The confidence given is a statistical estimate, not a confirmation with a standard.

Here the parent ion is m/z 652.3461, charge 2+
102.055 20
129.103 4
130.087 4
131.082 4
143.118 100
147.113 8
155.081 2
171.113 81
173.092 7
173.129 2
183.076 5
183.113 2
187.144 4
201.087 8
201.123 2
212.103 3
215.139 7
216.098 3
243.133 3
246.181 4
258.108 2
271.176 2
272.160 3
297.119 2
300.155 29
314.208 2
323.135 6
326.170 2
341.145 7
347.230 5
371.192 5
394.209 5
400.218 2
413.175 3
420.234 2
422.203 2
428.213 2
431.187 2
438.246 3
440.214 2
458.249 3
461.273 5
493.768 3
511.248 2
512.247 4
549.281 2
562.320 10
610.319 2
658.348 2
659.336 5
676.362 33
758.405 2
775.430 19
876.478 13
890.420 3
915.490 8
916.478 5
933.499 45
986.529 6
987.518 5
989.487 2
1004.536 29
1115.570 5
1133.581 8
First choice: GLEAGTVNTNTVK (prob. 0.99)
Mods: none; Formula: C54H94N16O21; Calculated mass: 1302.6779 Da; Precursor error: -0.2 ppm; Intensity explained: 89%; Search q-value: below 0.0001; Protein match: Lipoprotein (MXAN_7039, Q1CWS1); Protein positions: 118-130; Precursor neutral mass: 1302.678 Da
Peaks accounted for: 147.113 y1, 246.181 y2, 347.230 y3, 461.273 y4, 562.320 y5, 676.362 y6, 775.430 y7, 876.478 y8, 933.499 y9, 1004.536 y10, 1133.581 y11, 171.113 b2, 300.155 b3, 371.192 b4, 428.213 b5, 129.103 y1-H2O, 130.087 y1-NH3, 658.348 y6-H2O, 659.336 y6-NH3, 758.405 y7-NH3, 915.490 y9-H2O, 916.478 y9-NH3, 458.249 y9-H2O++, 986.529 y10-H2O, 987.518 y10-NH3, 493.768 y10-H2O++, 1115.570 y11-H2O, 511.248 b6-H2O, 610.319 b7-H2O, 143.118 a2, 272.160 a3, 400.218 a5, 173.092 EA-CO internal, 173.129 TV-CO internal, 183.076 EA-H2O internal, 183.113 TV-H2O internal, 201.087 EA internal, 201.123 TV internal, 215.139 LE-CO internal, 216.098 NT internal, 243.133 LE internal, 258.108 EAG internal, 431.187 NTNT internal, 102.055 imm. E

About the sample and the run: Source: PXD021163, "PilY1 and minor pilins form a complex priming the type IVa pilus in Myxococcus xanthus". The sample material stems from Myxococcus xanthus DK 1622. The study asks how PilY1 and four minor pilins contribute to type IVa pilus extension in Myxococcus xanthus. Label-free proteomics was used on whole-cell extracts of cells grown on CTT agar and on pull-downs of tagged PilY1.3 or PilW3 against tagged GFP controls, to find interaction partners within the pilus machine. The sample: strain: DK1622 derivative. enzyme=trypsin. Acquisition instrument: Q Exactive.